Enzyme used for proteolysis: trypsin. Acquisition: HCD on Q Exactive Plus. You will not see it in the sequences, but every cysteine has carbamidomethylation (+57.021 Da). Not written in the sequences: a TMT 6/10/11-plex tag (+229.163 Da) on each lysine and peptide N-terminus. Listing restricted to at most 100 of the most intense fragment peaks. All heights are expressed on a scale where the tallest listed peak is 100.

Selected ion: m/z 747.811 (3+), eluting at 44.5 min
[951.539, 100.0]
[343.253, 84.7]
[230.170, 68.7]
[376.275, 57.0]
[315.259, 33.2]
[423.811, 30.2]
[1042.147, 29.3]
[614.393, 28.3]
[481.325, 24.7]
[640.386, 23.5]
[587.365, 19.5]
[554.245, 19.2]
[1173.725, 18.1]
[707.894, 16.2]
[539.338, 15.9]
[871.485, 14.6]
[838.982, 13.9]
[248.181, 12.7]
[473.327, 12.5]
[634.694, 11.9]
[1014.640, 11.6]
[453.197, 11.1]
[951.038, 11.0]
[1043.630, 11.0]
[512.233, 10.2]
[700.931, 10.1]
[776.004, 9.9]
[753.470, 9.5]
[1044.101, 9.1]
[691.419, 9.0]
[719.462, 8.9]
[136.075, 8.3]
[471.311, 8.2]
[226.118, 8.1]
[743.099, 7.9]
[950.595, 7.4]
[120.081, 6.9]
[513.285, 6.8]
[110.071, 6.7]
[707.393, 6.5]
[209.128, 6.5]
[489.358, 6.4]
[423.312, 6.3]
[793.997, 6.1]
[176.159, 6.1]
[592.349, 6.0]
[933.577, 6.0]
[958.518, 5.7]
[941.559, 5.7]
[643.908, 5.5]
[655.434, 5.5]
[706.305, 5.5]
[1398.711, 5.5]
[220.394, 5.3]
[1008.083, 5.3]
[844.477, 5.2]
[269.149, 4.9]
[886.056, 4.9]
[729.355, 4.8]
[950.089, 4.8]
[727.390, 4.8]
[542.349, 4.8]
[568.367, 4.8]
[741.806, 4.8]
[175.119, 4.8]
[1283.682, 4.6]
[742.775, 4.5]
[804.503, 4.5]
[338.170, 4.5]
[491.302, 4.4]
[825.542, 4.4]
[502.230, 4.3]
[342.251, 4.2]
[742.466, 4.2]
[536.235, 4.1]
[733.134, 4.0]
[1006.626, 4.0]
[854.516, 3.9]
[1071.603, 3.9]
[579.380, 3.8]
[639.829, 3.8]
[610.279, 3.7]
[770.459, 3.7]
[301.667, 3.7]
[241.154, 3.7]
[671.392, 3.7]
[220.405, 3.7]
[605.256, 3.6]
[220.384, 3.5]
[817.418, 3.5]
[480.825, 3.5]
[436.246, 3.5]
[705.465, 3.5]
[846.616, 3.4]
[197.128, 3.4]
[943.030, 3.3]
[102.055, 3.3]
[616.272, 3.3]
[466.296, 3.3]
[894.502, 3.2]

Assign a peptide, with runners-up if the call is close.
IQALGGTKPLIVTDK, near certain

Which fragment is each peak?
m/z 230.170: tag ion
m/z 315.259: a1
m/z 343.253: b1
m/z 376.275: y1
m/z 471.311: b2
m/z 491.302: y2
m/z 542.349: b3
m/z 592.349: y3
m/z 614.393: b8++
m/z 655.434: b4
m/z 691.419: y4
m/z 719.462: b10++
m/z 741.806: precursor-H2O+++
m/z 776.004: b11++
m/z 793.997: y11++
m/z 804.503: y5
m/z 825.542: b12++
m/z 886.056: y13++
m/z 933.577: b14++
m/z 950.089: y14++
m/z 950.595: y14++ 13C
m/z 1014.640: y7
Probably mixed in: IPQFENLPDDKLK [z=3] - y2 489.358, b3 568.367, b5 844.477, y3 846.616, b6 958.518, b7 1071.603, y6 1173.725, b9 1283.682, b10 1398.711